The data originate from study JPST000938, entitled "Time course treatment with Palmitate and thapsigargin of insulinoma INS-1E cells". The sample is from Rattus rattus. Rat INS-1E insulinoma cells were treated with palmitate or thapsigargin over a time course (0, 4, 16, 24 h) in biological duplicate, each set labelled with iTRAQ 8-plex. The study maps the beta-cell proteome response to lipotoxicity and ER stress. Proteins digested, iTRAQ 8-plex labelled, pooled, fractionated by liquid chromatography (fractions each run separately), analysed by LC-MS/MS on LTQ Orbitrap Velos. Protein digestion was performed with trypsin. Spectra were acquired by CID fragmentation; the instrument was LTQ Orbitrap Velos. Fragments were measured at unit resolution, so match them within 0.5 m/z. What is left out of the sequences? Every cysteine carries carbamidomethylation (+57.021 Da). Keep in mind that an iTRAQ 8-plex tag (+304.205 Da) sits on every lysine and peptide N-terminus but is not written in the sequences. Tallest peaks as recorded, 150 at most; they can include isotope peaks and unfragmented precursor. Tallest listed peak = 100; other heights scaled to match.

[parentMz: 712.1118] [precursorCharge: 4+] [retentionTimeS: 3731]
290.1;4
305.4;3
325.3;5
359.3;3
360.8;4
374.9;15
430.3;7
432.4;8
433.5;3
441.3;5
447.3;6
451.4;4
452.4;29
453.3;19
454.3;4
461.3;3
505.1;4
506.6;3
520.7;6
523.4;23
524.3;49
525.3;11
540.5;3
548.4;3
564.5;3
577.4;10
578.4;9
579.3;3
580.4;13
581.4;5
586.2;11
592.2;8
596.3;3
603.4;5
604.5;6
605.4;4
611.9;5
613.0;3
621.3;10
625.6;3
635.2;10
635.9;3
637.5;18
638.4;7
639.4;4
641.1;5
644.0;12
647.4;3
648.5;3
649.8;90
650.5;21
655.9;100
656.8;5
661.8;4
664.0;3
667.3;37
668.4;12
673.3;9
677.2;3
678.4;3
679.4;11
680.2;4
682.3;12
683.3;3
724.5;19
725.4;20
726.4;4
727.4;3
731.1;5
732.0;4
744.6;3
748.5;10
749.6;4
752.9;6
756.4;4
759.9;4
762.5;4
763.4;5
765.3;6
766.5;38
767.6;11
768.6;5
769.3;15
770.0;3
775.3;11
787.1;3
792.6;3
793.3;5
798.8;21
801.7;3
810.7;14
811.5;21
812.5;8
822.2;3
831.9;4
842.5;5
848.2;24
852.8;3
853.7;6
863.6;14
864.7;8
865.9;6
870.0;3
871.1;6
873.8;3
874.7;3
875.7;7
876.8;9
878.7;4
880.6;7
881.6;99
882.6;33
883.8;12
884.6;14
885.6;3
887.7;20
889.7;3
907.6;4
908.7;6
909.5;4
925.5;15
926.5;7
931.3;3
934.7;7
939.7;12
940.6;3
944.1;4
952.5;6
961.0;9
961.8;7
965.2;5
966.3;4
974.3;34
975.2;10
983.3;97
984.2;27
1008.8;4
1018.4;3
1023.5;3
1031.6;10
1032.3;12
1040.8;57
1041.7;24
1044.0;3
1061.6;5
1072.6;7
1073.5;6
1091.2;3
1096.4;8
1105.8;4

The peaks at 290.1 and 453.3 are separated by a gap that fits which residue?
A gap of 163.2 fits tyrosine (Y), residue mass 163.1.

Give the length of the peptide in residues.
20 residues.

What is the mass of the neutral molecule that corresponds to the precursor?
The neutral mass is 2844.418 Da, from (m/z − 1.00728) × 4.

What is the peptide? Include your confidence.
FAGSVDPTM[Oxidation]DKFNSSIAYDR
Assignment confidence: 99%

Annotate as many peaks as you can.
mz,ion
290.1,y2 +DR
453.3,y3 +Y
524.3,y4 +A
637.5,y5 +I
724.5,y6 +S
811.5,y7 +S
925.5,y8 +N
1072.6,y9 +F
810.7,y11++ +DK
983.3,y14++ +PTM[Oxidation]
655.9,y14+++
1040.8,y15++ +D
452.4,b1 +F
523.4,b2 +A
580.4,b3 +G
766.5,b5 +SV
881.6,b6 +D
887.7,b11++
961.0,b12++ +F
748.5,b5-H2O
863.6,b6-H2O
454.3,y3 isotope
525.3,y4 isotope
581.4,b3 isotope
638.4,y5 isotope
749.6,b5-H2O isotope
767.6,b5 isotope
812.5,y7 isotope
864.7,b6-H2O isotope
882.6,b6 isotope
926.5,y8 isotope

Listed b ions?
b1, b2, b3, b5, b6, b11 and b12.

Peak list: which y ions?
y2, y3, y4, y5, y6, y7, y8, y9, y11, y14 and y15.

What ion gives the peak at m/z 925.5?
Peak at m/z 925.5, assigned y8: the last 8 residues (NSSIAYDR), charge 1+.

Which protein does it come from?
Argininosuccinate lyase (Asl, P20673, Rattus norvegicus), residues 13 to 32.